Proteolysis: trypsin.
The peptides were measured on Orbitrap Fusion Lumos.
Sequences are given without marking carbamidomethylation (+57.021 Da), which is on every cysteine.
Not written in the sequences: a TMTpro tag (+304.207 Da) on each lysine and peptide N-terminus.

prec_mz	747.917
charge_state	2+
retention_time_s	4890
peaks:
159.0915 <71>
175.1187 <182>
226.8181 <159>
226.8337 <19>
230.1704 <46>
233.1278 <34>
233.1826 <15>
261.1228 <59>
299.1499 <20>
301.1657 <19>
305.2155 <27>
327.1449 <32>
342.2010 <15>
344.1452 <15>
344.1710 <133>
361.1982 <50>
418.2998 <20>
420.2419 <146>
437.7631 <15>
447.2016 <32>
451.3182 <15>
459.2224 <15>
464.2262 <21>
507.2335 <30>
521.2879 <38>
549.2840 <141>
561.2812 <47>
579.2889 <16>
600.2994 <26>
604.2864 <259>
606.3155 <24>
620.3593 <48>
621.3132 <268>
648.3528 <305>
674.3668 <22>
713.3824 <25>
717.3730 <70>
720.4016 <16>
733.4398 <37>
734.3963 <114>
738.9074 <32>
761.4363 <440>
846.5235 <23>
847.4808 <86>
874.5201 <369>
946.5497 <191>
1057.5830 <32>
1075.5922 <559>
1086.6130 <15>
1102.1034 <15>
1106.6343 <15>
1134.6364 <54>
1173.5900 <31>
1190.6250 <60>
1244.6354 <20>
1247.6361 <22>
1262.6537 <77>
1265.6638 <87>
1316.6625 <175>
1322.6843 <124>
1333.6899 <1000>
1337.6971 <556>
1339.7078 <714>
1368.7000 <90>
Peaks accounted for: {"159.0915": "immonium W", "175.1187": "y1", "233.1278": "internal PY-CO", "261.1228": "internal PY", "305.2155": "cleaved tag", "342.2010": "internal EVI", "344.1710": "y2-NH3", "361.1982": "y2", "420.2419": "b1", "447.2016": "internal PYW", "507.2335": "y3-NH3", "521.2879": "a2", "549.2840": "b2", "604.2864": "y4-NH3", "620.3593": "a3", "621.3132": "y4", "648.3528": "b3", "717.3730": "y5-NH3", "733.4398": "a4", "734.3963": "y5", "738.9074": "p-H2O²⁺", "761.4363": "b4", "846.5235": "a5", "847.4808": "y6", "874.5201": "b5", "946.5497": "y7", "1057.5830": "y8-H2O", "1075.5922": "y8", "1106.6343": "a7", "1134.6364": "b7"}
Match: DEVILPYWR 0.99
Theoretical neutral mass: 1493.8203 Da
Bond coverage: 7 of 8
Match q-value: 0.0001
Observed mass: 1493.819 Da
Order not shown by the fragments: P6-Y7